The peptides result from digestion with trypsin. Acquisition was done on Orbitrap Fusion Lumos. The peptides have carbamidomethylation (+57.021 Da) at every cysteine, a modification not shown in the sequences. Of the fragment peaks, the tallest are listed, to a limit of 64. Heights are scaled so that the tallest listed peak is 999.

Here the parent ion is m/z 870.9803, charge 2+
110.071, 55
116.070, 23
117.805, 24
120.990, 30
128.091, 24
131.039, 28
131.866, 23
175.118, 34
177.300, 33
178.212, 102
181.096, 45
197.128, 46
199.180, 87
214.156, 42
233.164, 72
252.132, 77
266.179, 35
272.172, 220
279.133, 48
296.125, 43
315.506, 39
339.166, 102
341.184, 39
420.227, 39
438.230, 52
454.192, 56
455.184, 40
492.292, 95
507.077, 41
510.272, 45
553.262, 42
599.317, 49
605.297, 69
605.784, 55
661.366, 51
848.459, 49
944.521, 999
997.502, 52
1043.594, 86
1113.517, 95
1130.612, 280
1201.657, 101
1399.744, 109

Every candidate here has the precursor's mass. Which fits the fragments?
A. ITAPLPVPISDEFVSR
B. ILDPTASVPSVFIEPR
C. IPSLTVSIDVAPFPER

ILDPTASVPSVFIEPR, labeled B.

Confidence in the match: secure
Marked peaks:
175.12  y1
197.13  internal VP
199.18  a2
272.17  y2
661.37  y5
944.52  y8
1043.59  y9
1130.61  y10
1201.66  y11
1399.74  y13